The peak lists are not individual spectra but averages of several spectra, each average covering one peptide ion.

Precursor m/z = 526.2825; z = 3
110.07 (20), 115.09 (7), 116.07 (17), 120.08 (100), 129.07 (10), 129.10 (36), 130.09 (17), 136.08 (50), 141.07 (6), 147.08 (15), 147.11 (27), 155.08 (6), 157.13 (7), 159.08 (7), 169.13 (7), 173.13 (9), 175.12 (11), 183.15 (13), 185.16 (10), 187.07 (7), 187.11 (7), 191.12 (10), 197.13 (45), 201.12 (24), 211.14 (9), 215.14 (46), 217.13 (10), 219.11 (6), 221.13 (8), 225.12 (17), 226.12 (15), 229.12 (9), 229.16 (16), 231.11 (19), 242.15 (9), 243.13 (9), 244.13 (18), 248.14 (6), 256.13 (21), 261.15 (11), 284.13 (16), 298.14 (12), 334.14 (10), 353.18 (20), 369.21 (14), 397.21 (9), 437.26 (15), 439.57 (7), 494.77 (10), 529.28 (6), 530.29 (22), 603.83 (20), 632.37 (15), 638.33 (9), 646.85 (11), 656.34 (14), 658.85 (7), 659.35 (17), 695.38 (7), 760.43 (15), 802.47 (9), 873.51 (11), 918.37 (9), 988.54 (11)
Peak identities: 147.11 (y1) | 632.37 (y5) | 760.43 (y6) | 873.51 (y7) | 437.26 (y7^2+) | 988.54 (y8) | 494.77 (y8^2+) | 530.29 (y9^2+) | 603.83 (y10^2+) | 243.13 (b2) | 129.10 (y1-H2O) | 130.09 (y1-NH3) | 658.85 (y11-H2O^2+) | 659.35 (y11-NH3^2+) | 225.12 (b2-H2O) | 353.18 (b3-H2O) | 215.14 (a2) | 334.14 (int FAD) | 120.08 (F immonium)
Best candidate: ELQFADLQSRLEK
Confidence in the match: very high, 99%
Modifications: none
Elemental formula: C69H113N19O23
Calculated monoisotopic mass: 1575.8257 Da
Share of listed intensity explained: 43%
Cleavages seen: 8 of 12
Protein: PFL-like enzyme TdcE (tdcE, P42632)
Location: 202-214
Taxon: Escherichia coli

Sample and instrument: Material from Escherichia coli was analysed. The peptide ions were fragmented by HCD.